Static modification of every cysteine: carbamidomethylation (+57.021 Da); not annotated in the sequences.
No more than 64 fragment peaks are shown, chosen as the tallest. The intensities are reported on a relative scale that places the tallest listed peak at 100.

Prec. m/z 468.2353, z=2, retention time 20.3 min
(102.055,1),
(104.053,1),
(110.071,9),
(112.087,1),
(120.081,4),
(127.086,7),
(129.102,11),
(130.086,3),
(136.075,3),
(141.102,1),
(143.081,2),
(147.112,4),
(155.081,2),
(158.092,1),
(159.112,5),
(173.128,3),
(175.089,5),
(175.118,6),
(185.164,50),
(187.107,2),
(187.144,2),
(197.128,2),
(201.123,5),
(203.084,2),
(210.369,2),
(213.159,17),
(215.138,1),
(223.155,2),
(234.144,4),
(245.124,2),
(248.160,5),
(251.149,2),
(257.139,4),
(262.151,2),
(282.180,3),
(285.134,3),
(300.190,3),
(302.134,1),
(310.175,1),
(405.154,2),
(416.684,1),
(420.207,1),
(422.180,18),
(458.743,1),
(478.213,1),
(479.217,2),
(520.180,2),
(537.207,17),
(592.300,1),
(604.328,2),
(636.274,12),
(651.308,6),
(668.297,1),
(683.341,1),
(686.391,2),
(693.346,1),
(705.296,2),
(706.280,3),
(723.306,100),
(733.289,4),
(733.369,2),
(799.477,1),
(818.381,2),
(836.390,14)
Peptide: VLSVDCSR, almost certain, 99%
Theoretical neutral mass: 934.4542 Da
Precursor error: +2.0 ppm
Intensity explained: 71%
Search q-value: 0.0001
Observed mass: 934.456 Da
Stretches of unproven order: none
Peak labels:
imm R-NH3: 112.087
y1-NH3: 158.092
int(SV-CO): 159.112
int(LS-CO): 173.128
y1: 175.118
a2: 185.164
int(SV): 187.107
int(LS): 201.123
b2: 213.159
y2-NH3: 245.124
y2: 262.151
b3-H2O: 282.180
b3: 300.190
int(SVD): 302.134
y3-NH3: 405.154
y3: 422.180
y4-NH3: 520.180
y4: 537.207
y5: 636.274
y6-H2O: 705.296
y6-NH3: 706.280
y6: 723.306
y7-H2O: 818.381
y7: 836.390

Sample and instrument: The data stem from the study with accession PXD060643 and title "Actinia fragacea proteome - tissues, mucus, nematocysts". Origin (species): Actinia fragacea. Conditions of this sample: material: nematocysts; extract: SDT buffer protein extract, trypsin digest. The digest was prepared with trypsin. Note that the instrument was Q Exactive HF.